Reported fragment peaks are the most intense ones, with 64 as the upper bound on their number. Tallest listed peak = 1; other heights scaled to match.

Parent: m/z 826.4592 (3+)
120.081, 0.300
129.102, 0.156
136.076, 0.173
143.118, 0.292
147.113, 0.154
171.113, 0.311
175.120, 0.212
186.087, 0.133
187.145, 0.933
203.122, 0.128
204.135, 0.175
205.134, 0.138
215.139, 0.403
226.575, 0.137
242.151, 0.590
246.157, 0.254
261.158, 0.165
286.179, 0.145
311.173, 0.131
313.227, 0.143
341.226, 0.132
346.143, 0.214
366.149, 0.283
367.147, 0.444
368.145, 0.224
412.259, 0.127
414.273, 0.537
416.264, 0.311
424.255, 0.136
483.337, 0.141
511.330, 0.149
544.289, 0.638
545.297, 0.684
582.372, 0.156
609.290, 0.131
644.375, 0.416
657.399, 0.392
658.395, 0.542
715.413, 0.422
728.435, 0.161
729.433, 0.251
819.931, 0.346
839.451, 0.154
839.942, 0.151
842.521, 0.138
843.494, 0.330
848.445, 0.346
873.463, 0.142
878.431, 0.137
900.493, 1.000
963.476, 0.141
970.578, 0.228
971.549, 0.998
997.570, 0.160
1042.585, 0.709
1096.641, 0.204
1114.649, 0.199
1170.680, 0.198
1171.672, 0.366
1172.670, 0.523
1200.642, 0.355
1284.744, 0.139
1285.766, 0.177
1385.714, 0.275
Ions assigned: 175.120 y_1 +R | 246.157 y_2 +A | 416.264 y_4 +GI | 644.375 y_6 +VE | 715.413 y_7 +A | 900.493 y_9 +GQ | 1200.642 y_13 | 1385.714 y_15 +GQ | 819.931 y_18²⁺ +PGV | 848.445 y_19²⁺ +G | 171.113 b_2 +GL | 242.151 b_3 +A | 511.330 b_6 +VGL | 143.118 a_2 | 311.173 int. GPGV
Sequence: GLAVGLASIGPGVGQGTAAGQAVEGIAR - 99%
Mass error: +6.4 ppm; Backbone bonds with an ion: 13 of 27; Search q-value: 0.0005; Peptide ends: one end was not made by the enzyme; Order taken from the database: G1-L2, V4-L6, A7-I9, P11-V13, G14-Q15, G16-A19, G20-Q21, V23-E24, G25-I26

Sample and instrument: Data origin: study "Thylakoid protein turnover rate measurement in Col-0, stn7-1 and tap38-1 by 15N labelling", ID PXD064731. The sample was sourced from Arabidopsis thaliana. Experimental condition: strain: Col-0; genotype: wild type; treatment: 15N metabolic labelling. Digested with trypsin. Peptides were fragmented with HCD and the spectra were recorded on Orbitrap Exploris 240.